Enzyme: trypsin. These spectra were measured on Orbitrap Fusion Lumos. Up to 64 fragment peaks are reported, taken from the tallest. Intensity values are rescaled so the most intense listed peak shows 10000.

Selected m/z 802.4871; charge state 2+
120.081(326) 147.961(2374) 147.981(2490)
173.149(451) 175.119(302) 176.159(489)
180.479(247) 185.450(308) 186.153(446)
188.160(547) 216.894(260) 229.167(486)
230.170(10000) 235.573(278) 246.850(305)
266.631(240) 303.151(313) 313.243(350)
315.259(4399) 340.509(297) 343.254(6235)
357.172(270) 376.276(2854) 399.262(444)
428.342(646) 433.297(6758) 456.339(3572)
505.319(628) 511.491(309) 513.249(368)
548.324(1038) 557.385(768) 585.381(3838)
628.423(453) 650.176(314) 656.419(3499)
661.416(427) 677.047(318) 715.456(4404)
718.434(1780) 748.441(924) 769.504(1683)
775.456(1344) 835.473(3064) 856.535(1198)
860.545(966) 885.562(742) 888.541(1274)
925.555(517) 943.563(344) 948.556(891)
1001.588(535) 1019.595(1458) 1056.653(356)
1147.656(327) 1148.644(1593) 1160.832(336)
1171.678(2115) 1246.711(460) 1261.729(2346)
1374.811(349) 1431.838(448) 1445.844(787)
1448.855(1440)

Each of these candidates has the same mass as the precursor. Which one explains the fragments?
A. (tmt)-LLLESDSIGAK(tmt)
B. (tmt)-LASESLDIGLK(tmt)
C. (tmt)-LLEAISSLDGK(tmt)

Answer: C

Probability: 99%
Fragment assignments: 230.170 -> intact tag, 315.259 -> a1+, 343.254 -> b1+, 376.276 -> y1+, 428.342 -> a2+, 433.297 -> y2+, 456.339 -> b2+, 548.324 -> y3+, 557.385 -> a3+, 585.381 -> b3+, 628.423 -> a4+, 656.419 -> b4+, 748.441 -> y5+, 769.504 -> b5+, 835.473 -> y6+, 856.535 -> b6+, 925.555 -> b7-H2O+, 943.563 -> b7+, 948.556 -> y7+, 1001.588 -> y8-H2O+, 1019.595 -> y8+, 1056.653 -> b8+, 1148.644 -> y9+, 1171.678 -> b9+, 1261.729 -> y10+